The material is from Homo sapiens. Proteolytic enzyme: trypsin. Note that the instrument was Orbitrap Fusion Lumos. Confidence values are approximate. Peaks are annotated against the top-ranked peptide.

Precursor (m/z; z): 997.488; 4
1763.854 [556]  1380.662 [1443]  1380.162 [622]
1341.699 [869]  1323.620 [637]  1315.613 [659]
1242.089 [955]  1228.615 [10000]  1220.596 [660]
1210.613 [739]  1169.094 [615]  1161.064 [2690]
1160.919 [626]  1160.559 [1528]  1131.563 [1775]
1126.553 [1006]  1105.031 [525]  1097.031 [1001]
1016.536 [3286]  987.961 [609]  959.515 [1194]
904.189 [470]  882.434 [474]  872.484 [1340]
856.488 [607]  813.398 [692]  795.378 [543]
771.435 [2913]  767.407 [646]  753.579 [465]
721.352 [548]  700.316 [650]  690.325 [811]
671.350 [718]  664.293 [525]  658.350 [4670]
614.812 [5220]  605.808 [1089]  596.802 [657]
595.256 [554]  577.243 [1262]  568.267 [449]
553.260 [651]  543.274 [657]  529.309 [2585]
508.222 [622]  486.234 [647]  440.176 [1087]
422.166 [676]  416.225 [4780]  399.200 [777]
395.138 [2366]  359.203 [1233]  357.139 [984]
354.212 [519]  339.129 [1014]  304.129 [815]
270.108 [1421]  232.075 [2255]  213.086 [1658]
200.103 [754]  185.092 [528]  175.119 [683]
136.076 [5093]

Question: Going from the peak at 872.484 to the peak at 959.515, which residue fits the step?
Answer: Measured gap 87.031 versus residue mass 87.032: a match to serine (S).

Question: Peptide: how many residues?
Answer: It has 35 residues.

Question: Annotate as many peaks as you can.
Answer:
y1 +R	175.119
y3 +PS	359.203
y4 +G	416.225
y5 +I	529.309
y6 +E	658.350
y7 +I	771.435
y8 +T	872.484
y9 +S	959.515
y10 +G	1016.536
y11 +D	1131.563
y12 +P	1228.615
y12^2	614.812
y13 +L	1341.699
y13^2	671.350
b2 +AC(+57.02)	232.075
b3 +Y	395.138
b4 +L	508.222
b5 +S	595.256
b20^2	1160.559
b21^2 +Y	1242.089
b22^2 +Y	1323.620
b23^2 +L	1380.162
y4-NH3	399.200
y4-NH3^2	200.103
y12-H2O	1210.613
y12-H2O^2	605.808
b5-H2O	577.243
b6-H2O	690.325
b17-H2O^2	987.961
internal PS	185.092
internal PD	213.086
internal PDG	270.108
internal PQK	354.212
internal PDGS	357.139
immonium Y	136.076
b20^2 isotope	1161.064
b23^2 isotope	1380.662

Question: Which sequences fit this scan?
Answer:
1) AC(+57.02)YLSINPQKDETLETEKAQYYLPDGSTIEIGPSR [very high]